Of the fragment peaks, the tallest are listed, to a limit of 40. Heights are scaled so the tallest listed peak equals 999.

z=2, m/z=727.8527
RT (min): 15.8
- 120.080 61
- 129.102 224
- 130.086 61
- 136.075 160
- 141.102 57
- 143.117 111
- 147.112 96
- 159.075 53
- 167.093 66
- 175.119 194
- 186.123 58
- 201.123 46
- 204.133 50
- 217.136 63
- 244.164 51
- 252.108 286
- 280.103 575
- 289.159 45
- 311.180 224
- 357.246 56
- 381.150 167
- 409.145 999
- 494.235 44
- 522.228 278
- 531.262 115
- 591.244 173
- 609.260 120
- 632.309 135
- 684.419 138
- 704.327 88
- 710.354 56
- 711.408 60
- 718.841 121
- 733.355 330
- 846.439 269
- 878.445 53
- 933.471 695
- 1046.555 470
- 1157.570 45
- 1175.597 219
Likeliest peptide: [+27.9949]-GGHELSLTTGNAGGR
P(correct): 90%
Matched intensity: 76%
Precursor neutral mass: 1453.691 Da
What each peak is:
- 120.080 61 ?
- 129.102 224 ?
- 130.086 61 ?
- 136.075 160 ?
- 141.102 57 ?
- 143.117 111 ?
- 147.112 96 ?
- 159.075 53 int. TG
- 167.093 66 ?
- 175.119 194 y1
- 186.123 58 ?
- 201.123 46 int. LS
- 204.133 50 ?
- 217.136 63 ?
- 244.164 51 ?
- 252.108 286 a3
- 280.103 575 b3
- 289.159 45 y3
- 311.180 224 ?
- 357.246 56 ?
- 381.150 167 a4
- 409.145 999 b4
- 494.235 44 a5
- 522.228 278 b5
- 531.262 115 y6
- 591.244 173 b6-H2O
- 609.260 120 b6
- 632.309 135 y7
- 684.419 138 ?
- 704.327 88 b7-H2O
- 710.354 56 ?
- 711.408 60 ?
- 718.841 121 precursor-H2O^2
- 733.355 330 y8
- 846.439 269 y9
- 878.445 53 ?
- 933.471 695 y10
- 1046.555 470 y11
- 1157.570 45 ?
- 1175.597 219 y12

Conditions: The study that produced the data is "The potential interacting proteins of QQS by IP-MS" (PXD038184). Material from Arabidopsis thaliana was analysed. Recorded for this sample: material: anthers; time: flower stage 12-15; extract: immunoprecipitate. The digesting enzyme was trypsin. Which instrument and fragmentation? LTQ and HCD.